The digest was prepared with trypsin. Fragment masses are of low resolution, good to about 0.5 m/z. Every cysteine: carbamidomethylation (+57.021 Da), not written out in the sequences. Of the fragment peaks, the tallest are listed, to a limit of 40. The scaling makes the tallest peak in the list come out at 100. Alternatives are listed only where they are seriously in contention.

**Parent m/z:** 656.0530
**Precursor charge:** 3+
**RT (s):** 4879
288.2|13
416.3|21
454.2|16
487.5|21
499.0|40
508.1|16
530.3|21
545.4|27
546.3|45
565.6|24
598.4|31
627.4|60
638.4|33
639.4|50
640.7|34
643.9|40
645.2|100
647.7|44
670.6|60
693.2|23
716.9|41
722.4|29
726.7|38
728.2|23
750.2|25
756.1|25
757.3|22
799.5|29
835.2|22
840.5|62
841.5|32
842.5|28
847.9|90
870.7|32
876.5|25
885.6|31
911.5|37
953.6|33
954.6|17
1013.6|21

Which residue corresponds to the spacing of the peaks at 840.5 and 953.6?
With a residue mass of 113.1, leucine or isoleucine (L/I) matches the gap of 113.1.

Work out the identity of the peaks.
  416.3 y3 +LRK
  545.4 y4 +E
  885.6 y7 +NLI
  1013.6 y8 +Q
  670.6 y12 2+
  728.2 y13 2+ +D
  627.4 b5
  840.5 b8 +VGG
  953.6 b9 +I
  598.4 b11 2+ +QN
  841.5 b8 13C
  954.6 b9 13C

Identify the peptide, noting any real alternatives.
REIIDVGGIQNLIELRK, probability 99%

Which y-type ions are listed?
y3, y4, y7, y8, y12 and y13.

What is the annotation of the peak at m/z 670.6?
The ion y12 2+ accounts for m/z 670.6: the last 12 residues (VGGIQNLIELRK), charge 2+.

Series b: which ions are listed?
b5, b8, b9 and b11.

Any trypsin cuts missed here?
2, located after R1 and R16.